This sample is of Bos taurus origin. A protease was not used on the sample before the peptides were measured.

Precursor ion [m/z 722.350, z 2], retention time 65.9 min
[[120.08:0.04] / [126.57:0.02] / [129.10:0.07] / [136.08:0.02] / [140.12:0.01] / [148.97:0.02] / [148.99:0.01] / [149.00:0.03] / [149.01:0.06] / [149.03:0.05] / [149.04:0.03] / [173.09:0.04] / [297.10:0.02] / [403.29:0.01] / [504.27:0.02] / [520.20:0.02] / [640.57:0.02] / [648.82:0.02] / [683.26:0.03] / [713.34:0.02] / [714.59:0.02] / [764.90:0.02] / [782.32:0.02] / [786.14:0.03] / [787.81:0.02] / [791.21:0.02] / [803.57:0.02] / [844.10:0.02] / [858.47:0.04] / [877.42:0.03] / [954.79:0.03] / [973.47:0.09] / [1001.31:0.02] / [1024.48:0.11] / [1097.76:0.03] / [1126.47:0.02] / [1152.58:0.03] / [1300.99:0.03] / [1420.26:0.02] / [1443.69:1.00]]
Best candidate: KYAGQDDVFKCLG
Probability: 90%
Calculated mass: 1442.6864 Da
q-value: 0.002
Protein: Kinesin family member 13B (KIF13B, A0A3Q1NM85)
Position in protein: 209-221
Ion assignments: 120.08 = imm. F | 136.08 = imm. Y | 713.34 = precursor-H2O^2+ | 877.42 = b(8) | 1024.48 = b(9) | 1152.58 = b(10) | 1443.69 = precursor